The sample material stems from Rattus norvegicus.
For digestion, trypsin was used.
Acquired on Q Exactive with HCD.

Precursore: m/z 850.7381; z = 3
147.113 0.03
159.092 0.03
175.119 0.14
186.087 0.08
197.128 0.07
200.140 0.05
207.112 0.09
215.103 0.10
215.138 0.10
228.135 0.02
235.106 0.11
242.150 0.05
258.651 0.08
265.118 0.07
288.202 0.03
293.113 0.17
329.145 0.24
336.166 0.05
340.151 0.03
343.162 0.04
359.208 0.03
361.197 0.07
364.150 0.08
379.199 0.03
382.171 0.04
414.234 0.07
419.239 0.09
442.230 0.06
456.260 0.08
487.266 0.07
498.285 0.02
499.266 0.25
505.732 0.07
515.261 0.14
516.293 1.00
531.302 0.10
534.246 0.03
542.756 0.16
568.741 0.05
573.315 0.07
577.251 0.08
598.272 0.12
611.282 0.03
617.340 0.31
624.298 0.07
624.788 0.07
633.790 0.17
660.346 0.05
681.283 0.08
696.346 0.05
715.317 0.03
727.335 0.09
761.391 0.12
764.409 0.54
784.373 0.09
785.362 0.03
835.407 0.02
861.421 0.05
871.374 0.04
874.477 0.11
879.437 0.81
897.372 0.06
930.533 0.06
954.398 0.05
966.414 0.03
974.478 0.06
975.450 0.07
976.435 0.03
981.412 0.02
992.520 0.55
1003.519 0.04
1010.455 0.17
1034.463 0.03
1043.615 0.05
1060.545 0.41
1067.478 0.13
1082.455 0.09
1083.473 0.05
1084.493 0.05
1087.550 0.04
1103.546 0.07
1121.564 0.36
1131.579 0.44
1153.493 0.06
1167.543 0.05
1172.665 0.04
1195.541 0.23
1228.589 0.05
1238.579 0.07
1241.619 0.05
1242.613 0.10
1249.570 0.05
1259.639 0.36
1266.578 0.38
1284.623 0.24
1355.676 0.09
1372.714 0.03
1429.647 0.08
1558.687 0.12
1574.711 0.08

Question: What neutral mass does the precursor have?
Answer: Applying (m/z − 1.00728) × 3 yields 2549.192 Da.

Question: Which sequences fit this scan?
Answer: ITYHPDGPEGQAYEIDFTPPFR (confident)

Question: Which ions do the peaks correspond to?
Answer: y1 (175.119), y3 (419.239), y4 (516.293), y4++ (258.651), y5 (617.340), y6 (764.409), y7 (879.437), y8 (992.520), y9 (1121.564), y10 (1284.623), y11 (1355.676), y14++ (835.407), b2 (215.138), b4 (515.261), b6 (727.335), b7 (784.373), b9 (1010.455), b9++ (505.732), b10 (1067.478), b10++ (534.246), b11 (1195.541), b11++ (598.272), b12 (1266.578), b12++ (633.790), b13 (1429.647), b13++ (715.317), b14 (1558.687), y4-H2O (498.285), y4-NH3 (499.266), y7-H2O (861.421), y9-H2O (1103.546), b2-H2O (197.128), b12-H2O++ (624.788), a4 (487.266), a11 (1167.543), a12 (1238.579), GQ internal (186.087), AY-CO internal (207.112), AY internal (235.106), TY internal (265.118), YE internal (293.113), AYE internal (364.150)
Probable second peptide in the scan: VDNIQAGELTEGIWR [z=2] - b2 (215.103), b3 (329.145), y2 (361.197), b4 (442.230), y4 (531.302), y5 (660.346), y6 (761.391), y7 (874.477), y8 (1003.519), y9 (1060.545), y10 (1131.579), y11 (1259.639), y12 (1372.714)